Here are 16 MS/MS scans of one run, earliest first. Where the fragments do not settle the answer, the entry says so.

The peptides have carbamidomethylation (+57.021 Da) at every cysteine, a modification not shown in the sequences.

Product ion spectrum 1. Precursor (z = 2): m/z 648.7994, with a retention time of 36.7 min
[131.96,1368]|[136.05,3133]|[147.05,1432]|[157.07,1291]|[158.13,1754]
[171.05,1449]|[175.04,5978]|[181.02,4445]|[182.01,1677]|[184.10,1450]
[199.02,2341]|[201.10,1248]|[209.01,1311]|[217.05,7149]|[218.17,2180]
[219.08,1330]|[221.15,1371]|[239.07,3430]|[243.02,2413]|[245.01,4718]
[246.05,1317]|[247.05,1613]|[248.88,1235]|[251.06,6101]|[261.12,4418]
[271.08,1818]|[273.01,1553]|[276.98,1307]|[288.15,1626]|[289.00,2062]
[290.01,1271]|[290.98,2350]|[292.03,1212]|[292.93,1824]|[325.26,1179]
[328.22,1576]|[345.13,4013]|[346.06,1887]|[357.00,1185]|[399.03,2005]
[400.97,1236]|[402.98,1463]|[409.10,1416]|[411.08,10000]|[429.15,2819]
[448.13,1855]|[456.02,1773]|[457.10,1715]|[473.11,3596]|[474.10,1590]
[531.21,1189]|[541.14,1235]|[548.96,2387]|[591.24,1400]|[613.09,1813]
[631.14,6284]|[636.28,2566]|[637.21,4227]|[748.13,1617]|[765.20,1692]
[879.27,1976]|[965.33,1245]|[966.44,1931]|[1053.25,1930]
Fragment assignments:
| m/z | ion |
|---|---|
| 217.05 | a2 |
| 175.04 | y1 |
| 245.01 | b2 |
| 345.13 | y3 |
| 473.11 | y4 |
| 136.05 | imm Y |
| 636.28 | y5 |
| 271.08 | y2-NH3 |
| 288.15 | y2 |
| 591.24 | y10 2+ |
| 157.07 | y1-H2O |
| 965.33 | y8 |
| 400.97 | b4-H2O |
Call: DESSNQYQGLR
Est. probability: 99%
Alternative assignments: nothing close
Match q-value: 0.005
Neutral mass: 1295.584 Da

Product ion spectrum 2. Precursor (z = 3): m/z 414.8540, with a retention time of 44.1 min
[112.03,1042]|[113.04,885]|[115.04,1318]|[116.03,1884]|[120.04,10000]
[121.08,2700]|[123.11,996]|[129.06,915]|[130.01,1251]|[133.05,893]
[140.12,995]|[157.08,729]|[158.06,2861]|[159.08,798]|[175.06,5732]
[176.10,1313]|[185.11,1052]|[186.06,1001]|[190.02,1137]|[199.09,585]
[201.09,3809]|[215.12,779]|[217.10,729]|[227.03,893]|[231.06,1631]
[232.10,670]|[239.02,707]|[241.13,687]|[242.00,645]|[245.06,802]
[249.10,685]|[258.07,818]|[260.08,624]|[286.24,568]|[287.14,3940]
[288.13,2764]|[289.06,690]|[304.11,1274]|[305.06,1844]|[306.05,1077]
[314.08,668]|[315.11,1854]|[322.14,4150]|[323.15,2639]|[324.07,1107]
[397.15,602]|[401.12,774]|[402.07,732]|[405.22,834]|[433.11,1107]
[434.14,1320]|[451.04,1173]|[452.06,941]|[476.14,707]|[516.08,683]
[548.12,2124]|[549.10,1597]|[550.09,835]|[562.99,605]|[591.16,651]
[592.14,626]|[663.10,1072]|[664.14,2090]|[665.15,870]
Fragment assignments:
| m/z | ion |
|---|---|
| 120.04 | imm F |
| 175.06 | y1 |
| 322.14 | y2 |
| 287.14 | b2-NH3 |
| 158.06 | y1-NH3 |
| 548.12 | b4 or y8 2+ |
| 305.06 | y2-NH3 |
| 434.14 | y3-NH3 |
| 304.11 | b2 |
| 451.04 | y3 |
| 433.11 | b3 |
| 157.08 | y1-H2O |
Call: FREDDEEFR
Est. probability: 99%
Alternative assignments: nothing close
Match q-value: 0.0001
Neutral mass: 1241.540 Da

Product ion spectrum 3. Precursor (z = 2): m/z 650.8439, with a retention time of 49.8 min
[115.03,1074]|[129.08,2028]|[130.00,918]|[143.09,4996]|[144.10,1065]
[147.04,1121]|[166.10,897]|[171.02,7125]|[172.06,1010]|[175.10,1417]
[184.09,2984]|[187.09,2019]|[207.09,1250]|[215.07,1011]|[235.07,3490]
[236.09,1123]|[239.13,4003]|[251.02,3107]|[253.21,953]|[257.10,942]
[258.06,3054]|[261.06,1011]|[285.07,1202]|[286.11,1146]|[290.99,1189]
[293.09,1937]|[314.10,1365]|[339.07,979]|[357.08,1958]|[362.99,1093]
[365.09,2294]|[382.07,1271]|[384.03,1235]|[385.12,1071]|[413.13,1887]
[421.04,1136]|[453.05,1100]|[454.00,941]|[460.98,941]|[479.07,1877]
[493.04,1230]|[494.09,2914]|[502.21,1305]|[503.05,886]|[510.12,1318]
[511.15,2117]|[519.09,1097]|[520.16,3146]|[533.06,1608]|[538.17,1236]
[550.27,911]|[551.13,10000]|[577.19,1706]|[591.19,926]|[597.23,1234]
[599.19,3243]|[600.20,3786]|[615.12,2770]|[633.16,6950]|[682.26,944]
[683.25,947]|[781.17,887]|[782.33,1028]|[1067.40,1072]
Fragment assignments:
| m/z | ion |
|---|---|
| 171.02 | b2 |
| 143.09 | a2 |
| 599.19 | y5 |
| 365.09 | y3 |
| 129.08 | y1-H2O |
| 357.08 | b4 |
| 502.21 | y4 |
| 147.04 | y1 |
| 339.07 | b4-H2O |
Call: VAADVVM[Oxidation]PHFAK
Est. probability: 98%
Alternative assignments: nothing close
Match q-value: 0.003
Neutral mass: 1299.673 Da

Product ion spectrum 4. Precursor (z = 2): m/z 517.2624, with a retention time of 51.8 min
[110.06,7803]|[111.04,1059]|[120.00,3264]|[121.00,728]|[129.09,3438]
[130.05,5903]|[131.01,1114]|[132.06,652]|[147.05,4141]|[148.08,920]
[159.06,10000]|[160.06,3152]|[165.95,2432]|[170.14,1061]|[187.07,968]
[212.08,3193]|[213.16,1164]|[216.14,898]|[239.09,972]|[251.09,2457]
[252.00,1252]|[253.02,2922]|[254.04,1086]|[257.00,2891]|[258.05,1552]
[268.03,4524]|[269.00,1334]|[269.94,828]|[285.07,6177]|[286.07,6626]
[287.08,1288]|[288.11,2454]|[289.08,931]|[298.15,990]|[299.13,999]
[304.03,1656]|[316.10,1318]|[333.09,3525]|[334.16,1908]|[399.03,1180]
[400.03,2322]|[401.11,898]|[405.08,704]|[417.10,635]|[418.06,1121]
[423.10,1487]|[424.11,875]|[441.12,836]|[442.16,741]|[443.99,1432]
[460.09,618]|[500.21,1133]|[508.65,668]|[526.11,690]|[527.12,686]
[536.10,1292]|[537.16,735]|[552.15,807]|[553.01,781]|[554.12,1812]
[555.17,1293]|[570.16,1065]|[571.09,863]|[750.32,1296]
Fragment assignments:
| m/z | ion |
|---|---|
| 159.06 | imm W |
| 110.06 | imm H |
| 285.07 | b2 |
| 147.05 | y1 |
| 333.09 | y2 |
| 129.09 | y1-H2O |
| 257.00 | a2 |
| 400.03 | b3 |
| 316.10 | y2-NH3 |
| 570.16 | b5-H2O |
Call: FHDSTLWK
Est. probability: 90%
Alternative assignments: nothing close
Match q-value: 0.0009
Neutral mass: 1032.510 Da

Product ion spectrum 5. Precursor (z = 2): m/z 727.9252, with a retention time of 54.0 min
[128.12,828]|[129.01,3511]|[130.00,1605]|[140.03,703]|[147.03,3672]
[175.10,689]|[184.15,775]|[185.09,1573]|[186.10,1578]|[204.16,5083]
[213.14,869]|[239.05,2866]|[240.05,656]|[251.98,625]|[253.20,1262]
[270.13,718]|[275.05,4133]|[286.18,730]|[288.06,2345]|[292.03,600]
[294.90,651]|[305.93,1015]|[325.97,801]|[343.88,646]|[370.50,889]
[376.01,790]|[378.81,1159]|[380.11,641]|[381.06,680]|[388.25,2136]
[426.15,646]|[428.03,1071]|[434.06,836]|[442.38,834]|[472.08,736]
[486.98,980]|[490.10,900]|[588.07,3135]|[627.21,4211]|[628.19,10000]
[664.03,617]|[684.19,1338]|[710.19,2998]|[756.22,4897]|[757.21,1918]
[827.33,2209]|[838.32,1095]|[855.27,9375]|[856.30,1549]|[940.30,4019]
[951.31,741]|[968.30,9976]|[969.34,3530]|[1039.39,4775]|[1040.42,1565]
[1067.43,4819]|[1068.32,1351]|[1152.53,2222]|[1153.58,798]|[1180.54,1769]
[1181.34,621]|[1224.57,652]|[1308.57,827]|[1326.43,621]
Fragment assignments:
| m/z | ion |
|---|---|
| 968.30 | b8 |
| 855.27 | b7 |
| 204.16 | y2 |
| 756.22 | b6 |
| 1067.43 | b9 |
| 627.21 | b5 |
| 275.05 | y3 |
| 147.03 | y1 |
| 969.34 | b8 iso1 |
| 129.01 | y1-H2O |
| 1152.53 | a10 |
| 827.33 | a7 |
| 388.25 | y4 |
| 757.21 | b6 iso1 |
| 1180.54 | b10 |
| 186.10 | y2-H2O |
| 856.30 | b7 iso1 |
| 1068.32 | b9 iso1 |
| 378.81 | b6 2+ |
| 838.32 | b7-NH3 |
| 1308.57 | b12 |
| 951.31 | b8-NH3 |
| 472.08 | y9 2+ |
| 270.13 | b2 |
| 381.06 | b3-NH3 |
| 380.11 | b3-H2O |
| 251.98 | b2-H2O |
| 1181.34 | b10 iso1 |
Call: IRQNDEVIVLAGK
Est. probability: 99%
Alternative assignments: nothing close
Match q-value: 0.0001
Neutral mass: 1453.836 Da

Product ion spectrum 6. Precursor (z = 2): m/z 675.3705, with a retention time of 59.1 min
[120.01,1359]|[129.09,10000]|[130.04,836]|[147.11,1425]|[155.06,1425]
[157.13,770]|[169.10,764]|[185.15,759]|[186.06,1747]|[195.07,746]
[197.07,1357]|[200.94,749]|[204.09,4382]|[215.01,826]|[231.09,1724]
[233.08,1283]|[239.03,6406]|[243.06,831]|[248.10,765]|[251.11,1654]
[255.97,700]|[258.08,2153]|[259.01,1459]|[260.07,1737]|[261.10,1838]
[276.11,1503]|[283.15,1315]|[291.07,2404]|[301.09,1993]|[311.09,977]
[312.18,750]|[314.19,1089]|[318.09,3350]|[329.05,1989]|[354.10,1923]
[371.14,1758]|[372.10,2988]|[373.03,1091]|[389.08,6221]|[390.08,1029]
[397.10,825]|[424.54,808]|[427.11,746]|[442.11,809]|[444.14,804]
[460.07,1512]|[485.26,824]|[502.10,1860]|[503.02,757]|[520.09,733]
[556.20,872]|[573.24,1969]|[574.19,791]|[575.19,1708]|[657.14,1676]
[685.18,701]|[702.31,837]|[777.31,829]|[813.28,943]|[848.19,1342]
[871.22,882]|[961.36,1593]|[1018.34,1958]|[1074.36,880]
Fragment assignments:
| m/z | ion |
|---|---|
| 129.09 | y1-H2O |
| 389.08 | y4 |
| 204.09 | y2 |
| 318.09 | y3 |
| 372.10 | b3-NH3 or y4-NH3 |
| 258.08 | b2-H2O |
| 301.09 | y3-NH3 |
| 573.24 | y6 |
| 502.10 | y5 or b4-H2O |
| 371.14 | b3-H2O or y4-H2O |
| 186.06 | y2-H2O |
| 961.36 | y9 |
| 276.11 | b2 |
| 147.11 | y1 |
| 120.01 | imm F |
| 848.19 | b7 |
| 390.08 | y4 iso1 |
| 813.28 | y8-NH3 |
| 1074.36 | y10 |
| 556.20 | y6-NH3 |
| 702.31 | y7 |
| 777.31 | b6 |
| 574.19 | y6 iso1 |
| 248.10 | a2 |
| 520.09 | b4 |
| 685.18 | y7-NH3 |
Call: KFLMQEAIANGK
Est. probability: 99%
Alternative assignments: nothing close
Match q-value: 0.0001
Neutral mass: 1348.726 Da

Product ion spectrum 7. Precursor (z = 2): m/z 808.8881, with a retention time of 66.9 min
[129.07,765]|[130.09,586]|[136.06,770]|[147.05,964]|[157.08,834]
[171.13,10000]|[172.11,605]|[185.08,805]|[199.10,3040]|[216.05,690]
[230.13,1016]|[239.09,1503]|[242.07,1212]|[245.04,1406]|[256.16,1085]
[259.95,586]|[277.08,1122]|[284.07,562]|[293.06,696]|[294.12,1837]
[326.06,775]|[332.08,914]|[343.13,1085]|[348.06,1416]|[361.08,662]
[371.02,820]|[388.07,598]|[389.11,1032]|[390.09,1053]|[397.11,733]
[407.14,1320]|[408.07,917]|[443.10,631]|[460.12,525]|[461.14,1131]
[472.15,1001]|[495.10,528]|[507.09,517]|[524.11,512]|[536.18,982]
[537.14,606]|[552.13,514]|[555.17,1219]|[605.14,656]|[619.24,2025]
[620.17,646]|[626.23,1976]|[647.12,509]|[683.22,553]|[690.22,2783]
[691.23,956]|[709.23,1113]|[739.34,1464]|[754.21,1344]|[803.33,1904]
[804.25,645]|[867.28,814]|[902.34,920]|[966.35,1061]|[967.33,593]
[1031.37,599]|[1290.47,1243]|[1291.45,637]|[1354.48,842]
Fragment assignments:
| m/z | ion |
|---|---|
| 171.13 | a2 |
| 199.10 | b2 |
| 294.12 | y2 |
| 239.09 | b3-NH3 |
| 754.21 | y6 |
| 407.14 | y3 |
| 277.08 | y2-NH3 |
| 256.16 | b3 |
| 343.13 | b4 |
| 390.09 | y3-NH3 |
| 389.11 | y3-H2O |
| 536.18 | y4 |
| 147.05 | y1 |
| 867.28 | y7 |
| 136.06 | imm Y |
| 129.07 | y1-H2O |
| 683.22 | y5 |
Call: VVGSDEYLAM[Oxidation]ELM[Oxidation]K
Est. probability: 99%
Alternative assignments: nothing close
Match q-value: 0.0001
Neutral mass: 1615.762 Da

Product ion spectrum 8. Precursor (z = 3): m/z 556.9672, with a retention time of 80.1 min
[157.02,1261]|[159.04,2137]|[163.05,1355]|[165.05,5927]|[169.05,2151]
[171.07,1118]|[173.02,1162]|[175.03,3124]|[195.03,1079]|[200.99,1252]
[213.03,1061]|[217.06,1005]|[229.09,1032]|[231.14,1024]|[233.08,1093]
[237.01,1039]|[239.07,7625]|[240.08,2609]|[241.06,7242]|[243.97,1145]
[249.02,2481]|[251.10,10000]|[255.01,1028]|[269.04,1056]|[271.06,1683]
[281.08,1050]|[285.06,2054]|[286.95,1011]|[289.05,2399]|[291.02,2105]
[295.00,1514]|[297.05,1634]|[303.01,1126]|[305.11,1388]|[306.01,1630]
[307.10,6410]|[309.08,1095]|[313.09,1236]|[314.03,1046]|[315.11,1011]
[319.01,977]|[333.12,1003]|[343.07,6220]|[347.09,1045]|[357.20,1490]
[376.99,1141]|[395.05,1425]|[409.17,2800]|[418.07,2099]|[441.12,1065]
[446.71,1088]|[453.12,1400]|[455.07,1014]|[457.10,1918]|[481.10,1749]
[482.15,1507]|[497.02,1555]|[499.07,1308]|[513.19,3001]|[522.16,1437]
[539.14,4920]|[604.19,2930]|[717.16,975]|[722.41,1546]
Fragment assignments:
| m/z | ion |
|---|---|
| 175.03 | y1 |
| 409.17 | y3 |
| 249.02 | b2 |
| 722.41 | y6 |
| 522.16 | y4 |
Call: TM[Oxidation]NITEIQSLLPHR
Est. probability: 90%
Alternative assignments: nothing close
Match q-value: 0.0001
Neutral mass: 1667.880 Da

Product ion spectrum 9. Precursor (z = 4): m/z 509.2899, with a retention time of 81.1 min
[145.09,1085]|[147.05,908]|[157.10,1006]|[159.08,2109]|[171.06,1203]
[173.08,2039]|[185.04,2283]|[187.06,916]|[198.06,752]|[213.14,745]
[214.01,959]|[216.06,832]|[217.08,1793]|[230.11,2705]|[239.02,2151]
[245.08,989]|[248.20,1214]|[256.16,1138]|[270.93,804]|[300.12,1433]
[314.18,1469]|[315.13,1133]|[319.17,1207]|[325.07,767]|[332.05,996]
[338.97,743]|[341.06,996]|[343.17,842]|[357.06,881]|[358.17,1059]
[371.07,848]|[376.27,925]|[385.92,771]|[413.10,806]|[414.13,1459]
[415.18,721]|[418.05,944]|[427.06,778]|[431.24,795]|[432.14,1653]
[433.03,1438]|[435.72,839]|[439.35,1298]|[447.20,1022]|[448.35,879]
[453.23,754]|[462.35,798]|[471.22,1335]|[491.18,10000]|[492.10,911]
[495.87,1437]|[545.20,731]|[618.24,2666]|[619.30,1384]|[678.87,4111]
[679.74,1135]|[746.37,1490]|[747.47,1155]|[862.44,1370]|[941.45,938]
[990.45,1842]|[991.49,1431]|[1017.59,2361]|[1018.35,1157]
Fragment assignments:
| m/z | ion |
|---|---|
| 230.11 | b2 |
| 618.24 | y6 |
| 432.14 | y4 |
| 619.30 | y6 iso1 |
| 862.44 | y8 |
| 471.22 | b5 |
| 248.20 | y2 |
| 319.17 | y3 |
| 358.17 | b4 |
| 941.45 | b10-H2O |
| 147.05 | y1 |
| 453.23 | b5-H2O |
| 213.14 | b2-NH3 |
Call: KTGAINTTTAVNPFSVLATK
Est. probability: 90%
Alternative assignments: nothing close
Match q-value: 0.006
Neutral mass: 2033.130 Da

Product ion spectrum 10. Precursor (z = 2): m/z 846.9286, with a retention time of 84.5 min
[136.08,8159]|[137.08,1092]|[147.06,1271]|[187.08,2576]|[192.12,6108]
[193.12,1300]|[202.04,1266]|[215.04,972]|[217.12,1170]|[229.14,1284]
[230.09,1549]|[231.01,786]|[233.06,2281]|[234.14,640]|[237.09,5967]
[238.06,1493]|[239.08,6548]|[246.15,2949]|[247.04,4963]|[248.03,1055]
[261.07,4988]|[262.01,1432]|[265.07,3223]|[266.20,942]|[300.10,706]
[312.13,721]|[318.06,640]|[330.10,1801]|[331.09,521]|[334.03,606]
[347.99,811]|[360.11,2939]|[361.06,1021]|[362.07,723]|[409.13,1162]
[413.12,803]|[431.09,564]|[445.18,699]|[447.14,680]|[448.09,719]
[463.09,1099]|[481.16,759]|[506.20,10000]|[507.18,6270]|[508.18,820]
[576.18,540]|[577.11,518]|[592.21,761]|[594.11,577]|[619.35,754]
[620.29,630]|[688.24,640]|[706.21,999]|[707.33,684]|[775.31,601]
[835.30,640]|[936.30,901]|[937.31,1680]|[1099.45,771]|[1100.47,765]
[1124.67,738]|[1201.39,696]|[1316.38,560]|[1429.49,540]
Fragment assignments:
| m/z | ion |
|---|---|
| 506.20 | y4 |
| 237.09 | a2 |
| 247.04 | b2-H2O |
| 265.07 | b2 |
| 246.15 | y2 |
| 360.11 | b3-H2O |
| 229.14 | y2-NH3 |
| 147.06 | y1 |
| 409.13 | y3 |
| 361.06 | b3-H2O iso1 |
| 1099.45 | y9 |
| 619.35 | y5 |
| 835.30 | y7 |
| 594.11 | b5 |
| 1429.49 | b12-H2O |
| 576.18 | b5-H2O |
Call: YTLDTYTESLPYVK
Est. probability: 99%
Alternative assignments: nothing close
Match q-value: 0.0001
Neutral mass: 1691.843 Da

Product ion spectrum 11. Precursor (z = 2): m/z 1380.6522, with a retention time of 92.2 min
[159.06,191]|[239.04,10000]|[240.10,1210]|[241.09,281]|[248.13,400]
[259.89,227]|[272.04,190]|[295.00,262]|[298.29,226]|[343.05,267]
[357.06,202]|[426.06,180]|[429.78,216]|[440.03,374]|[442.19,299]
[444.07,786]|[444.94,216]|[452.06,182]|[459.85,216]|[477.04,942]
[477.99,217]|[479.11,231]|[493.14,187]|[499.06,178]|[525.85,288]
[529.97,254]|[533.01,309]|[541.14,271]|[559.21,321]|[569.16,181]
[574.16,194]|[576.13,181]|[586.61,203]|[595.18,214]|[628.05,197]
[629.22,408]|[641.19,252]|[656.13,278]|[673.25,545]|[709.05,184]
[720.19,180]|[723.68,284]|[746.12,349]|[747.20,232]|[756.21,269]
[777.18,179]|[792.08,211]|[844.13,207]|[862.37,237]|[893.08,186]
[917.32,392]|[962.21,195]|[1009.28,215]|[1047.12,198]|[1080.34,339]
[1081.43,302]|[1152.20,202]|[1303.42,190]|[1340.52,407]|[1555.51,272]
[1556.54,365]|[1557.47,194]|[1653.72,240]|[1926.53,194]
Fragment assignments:
| m/z | ion |
|---|---|
| 444.07 | y4 |
| 673.25 | b6 |
| 248.13 | y2 |
| 917.32 | y9 |
| 746.12 | y7 |
| 1080.34 | y10 |
| 656.13 | b6-NH3 |
| 541.14 | y5-NH3 |
| 641.19 | y6-H2O |
| 1653.72 | y16 |
| 259.89 | b3 |
| 444.94 | y4 iso1 |
| 357.06 | b4-NH3 |
| 1303.42 | b12-NH3 |
Call: GSDNIWYTAVVNTGSDYGNSTNPVTK
Est. probability: 90%
Alternative assignments: nothing close
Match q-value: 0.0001
Neutral mass: 2759.290 Da

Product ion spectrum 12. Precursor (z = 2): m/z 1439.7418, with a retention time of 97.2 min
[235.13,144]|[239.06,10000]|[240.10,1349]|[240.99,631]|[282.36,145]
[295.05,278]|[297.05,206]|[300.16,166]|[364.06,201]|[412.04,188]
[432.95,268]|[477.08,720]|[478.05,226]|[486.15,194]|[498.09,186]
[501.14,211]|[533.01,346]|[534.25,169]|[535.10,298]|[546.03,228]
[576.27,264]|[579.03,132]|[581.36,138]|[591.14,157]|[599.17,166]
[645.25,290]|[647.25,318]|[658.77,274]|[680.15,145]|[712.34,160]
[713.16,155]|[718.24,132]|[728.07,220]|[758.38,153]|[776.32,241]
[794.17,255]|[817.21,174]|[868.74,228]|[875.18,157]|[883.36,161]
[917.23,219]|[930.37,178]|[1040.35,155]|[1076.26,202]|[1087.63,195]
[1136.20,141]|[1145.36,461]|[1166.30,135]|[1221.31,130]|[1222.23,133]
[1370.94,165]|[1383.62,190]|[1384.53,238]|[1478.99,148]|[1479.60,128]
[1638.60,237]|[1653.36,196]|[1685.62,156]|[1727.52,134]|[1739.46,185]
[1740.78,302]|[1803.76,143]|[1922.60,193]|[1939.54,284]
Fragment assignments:
| m/z | ion |
|---|---|
| 477.08 | b4 |
| 647.25 | y7 |
| 645.25 | b6-H2O |
| 576.27 | y6 |
| 776.32 | b7 |
| 546.03 | b5-H2O |
| 478.05 | b4 iso1 |
| 501.14 | y5-H2O |
Call: LSM[Oxidation]ESVLVTVTATM[Oxidation]THGSALVAAGTEAAK
Est. probability: 90%
Alternative assignments: nothing close
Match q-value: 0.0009
Neutral mass: 2877.469 Da

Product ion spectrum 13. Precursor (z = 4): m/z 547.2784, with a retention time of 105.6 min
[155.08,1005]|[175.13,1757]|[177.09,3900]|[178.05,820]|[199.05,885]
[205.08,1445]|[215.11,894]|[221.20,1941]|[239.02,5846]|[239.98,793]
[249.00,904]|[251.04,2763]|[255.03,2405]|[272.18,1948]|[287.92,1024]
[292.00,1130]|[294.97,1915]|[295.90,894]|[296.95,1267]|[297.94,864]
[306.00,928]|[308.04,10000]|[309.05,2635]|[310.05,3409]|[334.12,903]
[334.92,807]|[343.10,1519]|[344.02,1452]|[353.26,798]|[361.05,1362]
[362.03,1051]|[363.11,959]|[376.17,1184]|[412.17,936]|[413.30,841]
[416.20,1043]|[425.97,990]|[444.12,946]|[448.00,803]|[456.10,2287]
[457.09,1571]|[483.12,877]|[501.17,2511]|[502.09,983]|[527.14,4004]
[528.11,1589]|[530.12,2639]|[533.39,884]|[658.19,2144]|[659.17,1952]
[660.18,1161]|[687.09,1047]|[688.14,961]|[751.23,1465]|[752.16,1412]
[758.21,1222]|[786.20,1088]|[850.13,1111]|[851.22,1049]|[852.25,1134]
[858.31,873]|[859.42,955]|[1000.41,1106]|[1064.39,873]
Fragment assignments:
| m/z | ion |
|---|---|
| 527.14 | y5 |
| 530.12 | b5-NH3 |
| 456.10 | y4 |
| 658.19 | y6 |
| 272.18 | y2 |
| 175.13 | y1 |
| 528.11 | y5 iso1 |
| 343.10 | y3 |
| 751.23 | b7 |
| 376.17 | b7 2+ |
| 850.13 | b8 |
| 1064.39 | b10 |
| 858.31 | y8 |
Call: ARM[Oxidation]GDFGVVDYTSLMALAPR
Est. probability: 99%
Alternative assignments: nothing close
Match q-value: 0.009
Neutral mass: 2185.084 Da

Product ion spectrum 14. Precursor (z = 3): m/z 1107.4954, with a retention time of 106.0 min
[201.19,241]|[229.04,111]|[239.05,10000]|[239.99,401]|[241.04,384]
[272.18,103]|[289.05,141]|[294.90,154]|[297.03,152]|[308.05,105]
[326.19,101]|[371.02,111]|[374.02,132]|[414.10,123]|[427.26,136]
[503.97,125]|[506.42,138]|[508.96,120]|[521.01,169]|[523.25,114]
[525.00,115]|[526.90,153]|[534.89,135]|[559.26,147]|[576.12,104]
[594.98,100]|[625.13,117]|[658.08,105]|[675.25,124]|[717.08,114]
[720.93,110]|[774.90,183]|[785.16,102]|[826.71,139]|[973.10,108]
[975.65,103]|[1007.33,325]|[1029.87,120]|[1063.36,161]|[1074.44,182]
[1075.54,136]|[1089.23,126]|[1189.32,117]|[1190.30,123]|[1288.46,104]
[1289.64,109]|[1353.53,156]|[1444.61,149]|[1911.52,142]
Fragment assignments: no ion series assigned
Call: EYTSMANPASVYCVEQGGQLEMVTENEQR
Est. probability: 60%
Alternative assignments: nothing close
Neutral mass: 3319.464 Da

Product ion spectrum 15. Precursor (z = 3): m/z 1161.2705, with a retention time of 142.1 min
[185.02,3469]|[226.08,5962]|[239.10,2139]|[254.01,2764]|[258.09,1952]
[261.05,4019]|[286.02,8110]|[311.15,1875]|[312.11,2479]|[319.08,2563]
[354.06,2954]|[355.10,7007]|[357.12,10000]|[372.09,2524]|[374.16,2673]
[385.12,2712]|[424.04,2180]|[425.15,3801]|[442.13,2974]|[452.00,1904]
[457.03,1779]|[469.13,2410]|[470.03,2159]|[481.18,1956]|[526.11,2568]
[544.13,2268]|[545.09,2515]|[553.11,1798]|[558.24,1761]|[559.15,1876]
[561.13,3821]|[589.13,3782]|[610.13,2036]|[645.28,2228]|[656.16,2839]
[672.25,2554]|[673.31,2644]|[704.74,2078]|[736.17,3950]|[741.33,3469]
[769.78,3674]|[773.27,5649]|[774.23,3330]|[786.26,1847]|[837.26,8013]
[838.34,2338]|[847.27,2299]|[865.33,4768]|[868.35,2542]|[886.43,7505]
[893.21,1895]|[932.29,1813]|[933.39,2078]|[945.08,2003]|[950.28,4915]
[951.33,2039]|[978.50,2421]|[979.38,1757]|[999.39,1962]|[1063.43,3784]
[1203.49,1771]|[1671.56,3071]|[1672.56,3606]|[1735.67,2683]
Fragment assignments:
| m/z | ion |
|---|---|
| 357.12 | b4 |
| 286.02 | b3 |
| 837.26 | y8 |
| 950.28 | y9 |
| 261.05 | y3 |
| 736.17 | y7 |
| 1063.43 | y10 |
| 741.33 | b8 |
| 442.13 | a5 |
| 1735.67 | y16 |
| 374.16 | y4 |
| 868.35 | y16 2+ |
| 838.34 | y8 iso1 |
| 933.39 | y9-NH3 |
| 951.33 | y9 iso1 |
| 258.09 | a3 |
| 452.00 | b5-H2O |
| 893.21 | b10-H2O |
| 932.29 | y9-H2O |
| 457.03 | y5-H2O |
| 1203.49 | y22-H2O 2+ |
Call: GDLALPSSLGFFEIEGLPQENGFIITNM[Oxidation]TLGGK
Est. probability: 90%
Alternative assignments: nothing close
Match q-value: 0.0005
Neutral mass: 3480.790 Da

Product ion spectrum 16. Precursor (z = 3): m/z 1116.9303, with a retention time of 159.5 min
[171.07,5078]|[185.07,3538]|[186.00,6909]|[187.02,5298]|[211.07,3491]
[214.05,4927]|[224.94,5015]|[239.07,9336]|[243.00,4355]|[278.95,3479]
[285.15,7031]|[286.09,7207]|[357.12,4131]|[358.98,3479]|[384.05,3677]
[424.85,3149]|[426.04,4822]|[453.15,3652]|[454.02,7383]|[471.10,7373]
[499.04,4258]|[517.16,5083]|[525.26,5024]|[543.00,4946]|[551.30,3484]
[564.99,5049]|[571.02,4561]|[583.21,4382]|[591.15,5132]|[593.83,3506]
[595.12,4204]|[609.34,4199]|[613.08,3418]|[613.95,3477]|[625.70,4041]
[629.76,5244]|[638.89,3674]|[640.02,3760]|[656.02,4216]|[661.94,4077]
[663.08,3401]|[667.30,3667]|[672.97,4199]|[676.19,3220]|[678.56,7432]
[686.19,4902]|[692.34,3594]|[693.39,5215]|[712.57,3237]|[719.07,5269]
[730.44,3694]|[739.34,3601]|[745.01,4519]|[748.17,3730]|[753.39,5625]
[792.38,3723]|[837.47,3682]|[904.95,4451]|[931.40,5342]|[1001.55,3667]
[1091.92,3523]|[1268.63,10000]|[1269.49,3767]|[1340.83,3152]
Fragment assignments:
| m/z | ion |
|---|---|
| 1268.63 | y13 |
| 471.10 | b5 |
| 286.09 | b3 |
| 357.12 | b4 |
| 1269.49 | y13 iso1 |
| 837.47 | y16 2+ |
| 1001.55 | y10 |
| 1340.83 | y25 2+ |
Call: ADVANVVGFIDDQQFGEFKPAVGTTALVNVVK
Est. probability: 90%
Alternative assignments: nothing close
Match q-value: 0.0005
Neutral mass: 3347.769 Da

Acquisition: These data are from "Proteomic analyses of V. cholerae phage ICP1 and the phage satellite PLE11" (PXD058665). The study covers Vibrio cholerae O1 biovar El Tor str. N16961 and Vibrio phage ICP1_2006_E. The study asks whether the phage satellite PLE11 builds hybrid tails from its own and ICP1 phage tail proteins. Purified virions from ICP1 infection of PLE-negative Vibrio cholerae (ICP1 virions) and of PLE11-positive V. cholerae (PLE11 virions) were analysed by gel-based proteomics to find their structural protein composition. Conditions of this sample: strain: ICP1_2006_Dha_E deltaCRISPR deltacas2-3; material: purified ICP1 virions; genotype: PLE-negative host; treatment: infection with ICP1_2006_Dha_E deltaCRISPR deltacas2-3 at MOI 2.5. Digestion enzyme: trypsin. The mass spectrometer used was Orbitrap Fusion Lumos, with HCD as the fragmentation method. Fragment masses are of low resolution, good to about 0.5 m/z.